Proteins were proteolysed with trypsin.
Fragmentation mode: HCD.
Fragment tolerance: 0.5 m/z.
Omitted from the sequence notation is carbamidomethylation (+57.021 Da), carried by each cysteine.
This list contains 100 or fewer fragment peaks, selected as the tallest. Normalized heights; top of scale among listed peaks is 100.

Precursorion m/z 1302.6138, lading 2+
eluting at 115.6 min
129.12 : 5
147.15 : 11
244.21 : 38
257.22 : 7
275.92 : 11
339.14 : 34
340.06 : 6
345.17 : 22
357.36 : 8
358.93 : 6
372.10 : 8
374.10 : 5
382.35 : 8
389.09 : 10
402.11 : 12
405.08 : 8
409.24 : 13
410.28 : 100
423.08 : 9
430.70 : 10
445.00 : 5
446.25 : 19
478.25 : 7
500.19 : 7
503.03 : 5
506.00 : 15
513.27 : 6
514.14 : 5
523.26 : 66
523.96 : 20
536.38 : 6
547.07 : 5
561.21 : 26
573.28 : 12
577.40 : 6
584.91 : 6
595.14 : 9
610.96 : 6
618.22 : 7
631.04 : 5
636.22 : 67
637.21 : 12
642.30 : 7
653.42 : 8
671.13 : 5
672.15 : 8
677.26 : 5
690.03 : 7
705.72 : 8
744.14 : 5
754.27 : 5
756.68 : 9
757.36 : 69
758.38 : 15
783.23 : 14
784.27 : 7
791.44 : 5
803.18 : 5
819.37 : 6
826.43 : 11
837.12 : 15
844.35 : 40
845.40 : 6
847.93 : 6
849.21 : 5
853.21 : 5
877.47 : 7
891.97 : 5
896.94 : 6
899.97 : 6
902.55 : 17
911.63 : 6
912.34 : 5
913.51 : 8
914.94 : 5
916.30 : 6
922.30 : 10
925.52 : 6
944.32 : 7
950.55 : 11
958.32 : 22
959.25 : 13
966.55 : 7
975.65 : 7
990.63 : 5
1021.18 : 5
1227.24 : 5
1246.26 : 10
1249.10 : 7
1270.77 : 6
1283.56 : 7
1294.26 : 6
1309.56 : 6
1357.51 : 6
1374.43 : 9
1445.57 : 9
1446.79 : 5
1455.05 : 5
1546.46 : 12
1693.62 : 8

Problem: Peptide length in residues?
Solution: The peptide has 24 residues.

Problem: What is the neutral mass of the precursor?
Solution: Using (m/z − 1.00728) × 2, the mass is 2603.213 Da.

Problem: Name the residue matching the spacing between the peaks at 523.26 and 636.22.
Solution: The gap amounts to 112.96; the matching residue is leucine or isoleucine (L/I) at residue mass 113.08.

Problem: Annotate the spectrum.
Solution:
y1+ +K: 147.15
y2+ +P: 244.21
y3+ +T: 345.17
y4+ +T: 446.25
y5+ +D: 561.21
y7+ +PV: 757.36
y8+ +S: 844.35
y9+ +N: 958.32
y14+: 1445.57
y16+ +M[Oxidation]T: 1693.62
b3+ +[Gln->pyro-Glu]-QQV: 339.14
b4+ +A: 410.28
b5+ +L: 523.26
b6+ +L: 636.22
b7+ +M[Oxidation]: 783.23
y1-H2O+: 129.12
y6-H2O+: 642.30
y8-H2O+: 826.43
y13-NH3+: 1357.51
y17-H2O++: 902.55
b6-H2O+: 618.22
b6+ M+1: 637.21
y7+ M+1: 758.38
b7+ M+1: 784.27
y8+ M+1: 845.40
y9+ M+1: 959.25

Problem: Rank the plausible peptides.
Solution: [Gln->pyro-Glu]-QQVALLM[Oxidation]QM[Oxidation]TAEESANSPVDTTPK - near certain

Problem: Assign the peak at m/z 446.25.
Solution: m/z 446.25 is due to y4+, that is, the last 4 residues (TTPK), charge 1+.